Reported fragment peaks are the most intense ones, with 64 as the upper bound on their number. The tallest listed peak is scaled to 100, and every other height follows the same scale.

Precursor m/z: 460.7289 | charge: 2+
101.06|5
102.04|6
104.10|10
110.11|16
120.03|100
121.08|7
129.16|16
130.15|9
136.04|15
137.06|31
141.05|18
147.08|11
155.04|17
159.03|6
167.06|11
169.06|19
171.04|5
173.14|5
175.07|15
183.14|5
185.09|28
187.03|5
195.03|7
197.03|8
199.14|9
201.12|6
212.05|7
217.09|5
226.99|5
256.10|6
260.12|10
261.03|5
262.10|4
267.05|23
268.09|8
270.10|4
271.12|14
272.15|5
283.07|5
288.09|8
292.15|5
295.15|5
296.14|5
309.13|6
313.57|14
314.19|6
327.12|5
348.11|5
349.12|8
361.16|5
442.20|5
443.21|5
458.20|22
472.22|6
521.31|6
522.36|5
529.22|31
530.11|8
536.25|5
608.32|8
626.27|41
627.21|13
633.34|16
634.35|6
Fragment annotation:
626.27 y6
529.22 y5
185.09 y1
267.05 a2
458.20 y4
313.57 y6^2
627.21 y6 iso1
167.06 y1-H2O
608.32 y6-H2O
530.11 y5 iso1
283.07 y2-NH3
295.15 b2
What it could be:
* FFPASADR[Label:13C(6)15N(4)] (confidence 98%)
Mods: a heavy SILAC label on R8
Theoretical neutral mass: 919.4427 Da
Mass error: +0.6 ppm
Matched intensity: 28%
Cleavages seen: 4 of 7
Protein match: Protein disulfide-isomerase (P4HB, P07237)
Protein's organism: Homo sapiens
Order not shown by the fragments: S5-D7

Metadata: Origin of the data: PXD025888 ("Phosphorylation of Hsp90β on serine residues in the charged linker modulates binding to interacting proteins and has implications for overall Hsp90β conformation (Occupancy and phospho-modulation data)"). organism=Homo sapiens. Mass spectrometer used: Orbitrap Fusion. Expect fragment mass errors of up to 0.5 m/z.